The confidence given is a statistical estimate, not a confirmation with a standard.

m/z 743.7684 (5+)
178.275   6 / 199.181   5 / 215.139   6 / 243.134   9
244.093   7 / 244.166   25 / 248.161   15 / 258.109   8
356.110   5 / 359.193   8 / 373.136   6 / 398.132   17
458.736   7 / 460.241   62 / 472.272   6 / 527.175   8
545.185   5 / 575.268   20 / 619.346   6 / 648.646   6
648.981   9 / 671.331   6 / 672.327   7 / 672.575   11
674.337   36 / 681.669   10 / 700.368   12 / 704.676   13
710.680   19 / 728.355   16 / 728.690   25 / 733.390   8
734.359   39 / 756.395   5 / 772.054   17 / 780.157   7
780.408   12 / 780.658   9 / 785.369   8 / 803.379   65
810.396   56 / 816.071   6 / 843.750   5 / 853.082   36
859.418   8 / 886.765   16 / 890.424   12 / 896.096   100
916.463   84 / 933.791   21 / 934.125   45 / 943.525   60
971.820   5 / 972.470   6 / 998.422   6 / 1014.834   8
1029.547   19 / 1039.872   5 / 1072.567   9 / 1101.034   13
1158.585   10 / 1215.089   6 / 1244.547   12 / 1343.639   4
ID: LQEEERERRDNYVPEVSALDQEIIEVDPDTK (98%)
Formula: C157H252N44O60
Precursor error: +1.0 ppm
Matched intensity: 68%
Bonds covered: 17 of 30
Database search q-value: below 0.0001
Residues whose order the peaks leave open: L1-D10, Y12-V13, P14-E15, P28-D29, T30-K31
Peak identities: b22^3 = 896.096, y8 = 916.463, y7 = 803.379, y4 = 460.241, b20^3 = 810.396, b23^3 iso1 = 934.125, b18^3 = 734.359, b21^3 = 853.082, y6 = 674.337, b23^3 = 933.791, y5 = 575.268, b17^3 = 710.680, y9 = 1029.547, b19^3 = 772.054, b11^2 = 728.355, y2 = 248.161, b18^2 = 1101.034, b16^3 = 681.669, y10 = 1158.585, EI internal = 243.134, b15^3 iso1 = 648.981, QE internal = 258.109, b13^2 = 859.418, y8^2 = 458.736, b15^3 = 648.646, b20^2 = 1215.089, EI-CO internal = 215.139, b15^2 = 972.470, DQE internal = 373.136, b10^2 = 671.331, b22^2 = 1343.639
Further peaks fit a co-eluting peptide: EGGGDEPLNFLDPK (2+, m/z 744.35): b3 = 244.093, y2 = 244.166, y3 = 359.193, b6 = 545.185, y5 = 619.346, y6 = 733.390, y8 = 943.525, y9 = 1072.567, b12 = 1244.547

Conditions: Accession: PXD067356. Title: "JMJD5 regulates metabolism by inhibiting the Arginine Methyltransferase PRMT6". Organisms in this study: Homo sapiens and Mus musculus. Digested with trypsin. These are HCD spectra acquired on Orbitrap Fusion Lumos.